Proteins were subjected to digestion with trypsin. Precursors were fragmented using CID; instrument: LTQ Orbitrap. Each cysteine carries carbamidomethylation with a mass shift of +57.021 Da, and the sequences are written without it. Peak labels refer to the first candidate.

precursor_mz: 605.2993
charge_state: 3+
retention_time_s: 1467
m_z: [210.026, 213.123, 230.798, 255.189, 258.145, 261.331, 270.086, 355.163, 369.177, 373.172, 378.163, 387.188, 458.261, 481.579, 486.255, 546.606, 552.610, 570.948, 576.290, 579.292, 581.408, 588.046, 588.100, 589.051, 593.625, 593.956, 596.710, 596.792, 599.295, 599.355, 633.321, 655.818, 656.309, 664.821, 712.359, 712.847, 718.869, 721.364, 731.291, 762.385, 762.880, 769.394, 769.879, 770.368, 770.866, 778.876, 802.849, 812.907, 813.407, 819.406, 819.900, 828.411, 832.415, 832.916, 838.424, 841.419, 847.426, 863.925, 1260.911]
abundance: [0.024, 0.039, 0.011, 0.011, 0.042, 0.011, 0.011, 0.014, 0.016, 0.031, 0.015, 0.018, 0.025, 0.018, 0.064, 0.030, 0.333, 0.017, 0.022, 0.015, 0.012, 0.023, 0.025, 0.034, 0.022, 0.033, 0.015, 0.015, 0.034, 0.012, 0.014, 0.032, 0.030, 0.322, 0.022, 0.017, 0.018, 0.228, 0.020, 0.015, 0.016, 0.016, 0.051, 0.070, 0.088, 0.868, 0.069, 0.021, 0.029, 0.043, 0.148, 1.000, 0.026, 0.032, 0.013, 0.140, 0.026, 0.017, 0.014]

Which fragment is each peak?
378.163 -> y4; 731.291 -> y7; 664.821 -> y12^2+; 721.364 -> y13^2+; 778.876 -> y14^2+; 828.411 -> y15^2+; 552.610 -> y15^3+; 863.925 -> y16^2+; 576.290 -> y16^3+; 258.145 -> b3; 373.172 -> b4; 486.255 -> b5; 718.869 -> b13^2+; 769.394 -> b14^2+; 812.907 -> b15^2+; 841.419 -> b16^2+; 655.818 -> y12-18^2+; 656.309 -> y12-17^2+; 712.359 -> y13-18^2+; 712.847 -> y13-17^2+; 770.368 -> y14-17^2+; 819.406 -> y15-18^2+; 819.900 -> y15-17^2+; 355.163 -> b4-18; 832.415 -> b16-18^2+; 458.261 -> a5; 599.295 -> p-18^3+; 770.866 -> y14-17^2+ iso1; 813.407 -> b15^2+ iso1; 832.916 -> b16-18^2+ iso1

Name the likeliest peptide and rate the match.
* SAVDLPIHLHTHDTSGN (confidence 99%)